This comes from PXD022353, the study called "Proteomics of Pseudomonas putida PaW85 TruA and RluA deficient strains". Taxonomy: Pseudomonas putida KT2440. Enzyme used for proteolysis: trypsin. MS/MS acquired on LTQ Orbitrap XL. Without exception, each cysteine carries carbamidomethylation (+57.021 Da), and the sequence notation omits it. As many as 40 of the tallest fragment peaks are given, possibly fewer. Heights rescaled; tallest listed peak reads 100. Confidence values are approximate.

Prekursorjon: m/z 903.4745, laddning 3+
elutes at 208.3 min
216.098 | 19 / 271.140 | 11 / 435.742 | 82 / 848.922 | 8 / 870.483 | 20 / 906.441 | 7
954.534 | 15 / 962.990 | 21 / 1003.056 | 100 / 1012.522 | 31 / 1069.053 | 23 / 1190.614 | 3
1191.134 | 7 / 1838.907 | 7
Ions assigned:
  216.098 b2
  435.742 y7²⁺
  848.922 y15²⁺
  870.483 y7
  906.441 y16²⁺
  962.990 y17²⁺
  1012.522 y18²⁺
  1069.053 y19²⁺
  1190.614 y21²⁺
  1838.907 b17
Best hit: TNLDKLVIDLETN(-17.03)GTLDPEEAIRR (outside chance, 35%)